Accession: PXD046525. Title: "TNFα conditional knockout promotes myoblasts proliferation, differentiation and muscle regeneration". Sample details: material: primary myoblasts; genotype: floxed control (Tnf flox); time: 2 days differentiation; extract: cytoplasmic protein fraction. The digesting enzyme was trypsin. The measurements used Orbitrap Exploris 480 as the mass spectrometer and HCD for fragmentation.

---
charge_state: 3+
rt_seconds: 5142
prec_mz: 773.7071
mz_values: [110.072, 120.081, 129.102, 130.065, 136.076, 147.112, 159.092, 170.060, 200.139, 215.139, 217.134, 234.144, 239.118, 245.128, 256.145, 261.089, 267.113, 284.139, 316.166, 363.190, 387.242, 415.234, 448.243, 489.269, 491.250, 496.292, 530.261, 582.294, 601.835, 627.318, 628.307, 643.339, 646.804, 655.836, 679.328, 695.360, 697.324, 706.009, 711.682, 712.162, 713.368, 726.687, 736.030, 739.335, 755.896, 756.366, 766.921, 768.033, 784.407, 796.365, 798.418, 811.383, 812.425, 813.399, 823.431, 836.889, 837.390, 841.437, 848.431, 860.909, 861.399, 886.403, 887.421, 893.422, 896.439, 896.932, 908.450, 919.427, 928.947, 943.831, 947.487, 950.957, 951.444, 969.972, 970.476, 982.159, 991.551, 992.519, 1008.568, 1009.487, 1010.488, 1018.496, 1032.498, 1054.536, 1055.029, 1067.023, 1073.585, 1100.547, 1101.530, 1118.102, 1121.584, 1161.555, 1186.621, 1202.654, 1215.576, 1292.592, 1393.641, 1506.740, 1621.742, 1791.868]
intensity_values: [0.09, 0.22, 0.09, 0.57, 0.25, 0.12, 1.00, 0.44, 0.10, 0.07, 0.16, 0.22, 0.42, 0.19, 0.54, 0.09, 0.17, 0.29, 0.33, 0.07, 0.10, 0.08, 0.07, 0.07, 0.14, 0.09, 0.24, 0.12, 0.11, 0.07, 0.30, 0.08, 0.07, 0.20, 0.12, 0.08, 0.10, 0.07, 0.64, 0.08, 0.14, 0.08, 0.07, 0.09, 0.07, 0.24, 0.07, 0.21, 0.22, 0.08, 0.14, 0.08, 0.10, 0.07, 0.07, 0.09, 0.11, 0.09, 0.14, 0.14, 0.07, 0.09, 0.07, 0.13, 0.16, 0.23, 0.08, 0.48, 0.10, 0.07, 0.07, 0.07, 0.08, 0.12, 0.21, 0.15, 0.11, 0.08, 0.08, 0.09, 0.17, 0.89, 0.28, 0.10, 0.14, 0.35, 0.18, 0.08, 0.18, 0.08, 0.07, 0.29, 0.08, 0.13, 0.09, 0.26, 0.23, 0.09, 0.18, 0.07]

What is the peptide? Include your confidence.
WPPFAVDLTMELYQHQESK - 0.99

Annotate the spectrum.
110.072 imm(H), 120.081 imm(F), 129.102 y1-H2O, 136.076 imm(Y), 147.112 y1, 159.092 imm(W), 215.139 internal LT, 217.134 internal PF-CO, 234.144 y2, 245.128 internal PF, 256.145 a2, 261.089 internal ME, 284.139 b2, 316.166 internal PFA, 363.190 y3, 415.234 internal PFAV, 491.250 y4, 530.261 internal PFAVD, 627.318 internal PPFAVD, 628.307 y5, 646.804 y10²⁺, 697.324 y11²⁺, 711.682 y18³⁺, 739.335 y6-NH3, 756.366 y6, 768.033 precursor-NH3³⁺, 811.383 y13²⁺, 813.399 b7, 860.909 y14²⁺, 887.421 y15-H2O²⁺, 896.439 y15²⁺, 919.427 y7, 969.972 y16²⁺, 970.476 y16²⁺+i, 1009.487 y17-H2O²⁺, 1018.496 y17²⁺, 1032.498 y8, 1067.023 y18²⁺, 1161.555 y9, 1292.592 y10, 1393.641 y11, 1506.740 y12, 1621.742 y13, 1791.868 y15